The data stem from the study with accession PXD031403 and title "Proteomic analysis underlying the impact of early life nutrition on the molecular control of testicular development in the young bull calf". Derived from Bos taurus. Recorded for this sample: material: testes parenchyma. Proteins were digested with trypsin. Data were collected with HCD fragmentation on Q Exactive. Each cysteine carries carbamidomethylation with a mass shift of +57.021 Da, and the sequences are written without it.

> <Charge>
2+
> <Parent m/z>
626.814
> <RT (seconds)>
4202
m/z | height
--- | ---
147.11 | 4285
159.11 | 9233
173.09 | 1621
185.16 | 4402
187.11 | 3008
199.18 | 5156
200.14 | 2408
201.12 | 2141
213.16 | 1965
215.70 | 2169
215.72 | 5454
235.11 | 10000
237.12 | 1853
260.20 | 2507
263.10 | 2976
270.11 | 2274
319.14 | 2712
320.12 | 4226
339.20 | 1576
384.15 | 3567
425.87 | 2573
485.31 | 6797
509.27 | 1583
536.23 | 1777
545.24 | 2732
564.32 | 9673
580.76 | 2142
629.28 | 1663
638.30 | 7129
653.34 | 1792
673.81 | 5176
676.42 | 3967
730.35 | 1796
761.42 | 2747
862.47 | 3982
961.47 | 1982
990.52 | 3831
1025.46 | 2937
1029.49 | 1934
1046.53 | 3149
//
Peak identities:
y(1) 147.11
y(4) 485.31
y(6) 761.42
y(7) 862.47
y(9) 990.52
b(2) 263.10
b(3) 320.12
a(2) 235.11
internal PLQ 339.20
Match: DFGATFEPLQK (prob. 98%)
Formula: C58H85N13O18; Calculated mass: 1251.6136 Da; Share of listed intensity explained: 28%; Backbone bonds with an ion: 6 of 10; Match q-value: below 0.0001; From protein: Nesprin-3 (SYNE3, A0AAA9SDZ4); Position in protein: 662-672; Organism: Bos taurus; Measured neutral mass: 1251.613 Da; Stretches of unproven order: D1-F2, F6-E7, P8-Q10